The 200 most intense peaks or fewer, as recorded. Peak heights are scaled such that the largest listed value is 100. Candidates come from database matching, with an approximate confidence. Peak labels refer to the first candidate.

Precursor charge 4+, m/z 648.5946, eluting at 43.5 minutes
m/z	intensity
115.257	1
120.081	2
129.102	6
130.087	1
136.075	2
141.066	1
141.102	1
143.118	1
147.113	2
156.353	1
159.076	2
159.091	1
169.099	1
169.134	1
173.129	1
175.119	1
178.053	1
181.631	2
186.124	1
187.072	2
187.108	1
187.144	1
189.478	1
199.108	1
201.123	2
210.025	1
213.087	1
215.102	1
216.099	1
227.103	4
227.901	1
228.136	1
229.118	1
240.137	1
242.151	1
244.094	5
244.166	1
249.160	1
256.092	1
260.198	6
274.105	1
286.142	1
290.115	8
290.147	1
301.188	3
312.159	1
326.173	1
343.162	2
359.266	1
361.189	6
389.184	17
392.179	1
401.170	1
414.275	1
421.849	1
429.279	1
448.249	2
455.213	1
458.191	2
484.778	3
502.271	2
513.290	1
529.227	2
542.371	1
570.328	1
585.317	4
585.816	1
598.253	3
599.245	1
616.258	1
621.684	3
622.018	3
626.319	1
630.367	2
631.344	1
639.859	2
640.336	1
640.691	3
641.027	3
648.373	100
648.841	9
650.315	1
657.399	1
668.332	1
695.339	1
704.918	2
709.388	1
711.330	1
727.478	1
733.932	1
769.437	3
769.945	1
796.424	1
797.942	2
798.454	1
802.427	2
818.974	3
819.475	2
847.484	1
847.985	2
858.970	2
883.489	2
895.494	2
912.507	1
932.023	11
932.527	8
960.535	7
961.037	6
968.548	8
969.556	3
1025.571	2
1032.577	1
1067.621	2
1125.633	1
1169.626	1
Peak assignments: y1 147.113, y2 244.166, y3 301.188, y4 429.279, y5 542.371, y6 657.399, y9 968.548, y9(2+) 484.778, y10 1067.621, y14(2+) 704.918, y15(2+) 769.437, y15(3+) 513.290, y16(2+) 818.974, y17(2+) 883.489, y18(2+) 932.023, y18(3+) 621.684, b2 244.094, b3 343.162, b4 458.191, b5 529.227, b6 616.258, y1-H2O 129.102, y1-NH3 130.087, b6-H2O 598.253, b7-H2O 711.330, a2 216.099, internal-DAS-H2O 256.092, internal-DAS 274.105, internal-VDA 286.142, internal-VPD 312.159, internal-PEV 326.173, internal-PEVE 455.213, y18(3+)+i 622.018, y15(2+)+i 769.945, y16(2+)+i 819.475, y18(2+)+i 932.527, y9+i 969.556
Call: AD(+57.02)VDASLPEVEGGVKVPDVDIKGPK
Conf.: 35%
Competing matches: (+57.02)-ADVDASLPEVEGGVKVPDVDIKGPK (35%); ADVD(+57.02)ASLPEVEGGVKVPDVDIKGPK (5%)
Too few site-determining ions to place the modification firmly.
Precursor neutral mass: 2590.349 Da

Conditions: Material from Mus musculus was analysed. Experimental condition: material: keratinocytes; genotype: Cre-inducible TurboID-MAP3K1 transgenic. The digestion used trypsin. The mass spectrometer used was Orbitrap Eclipse, with HCD as the fragmentation method.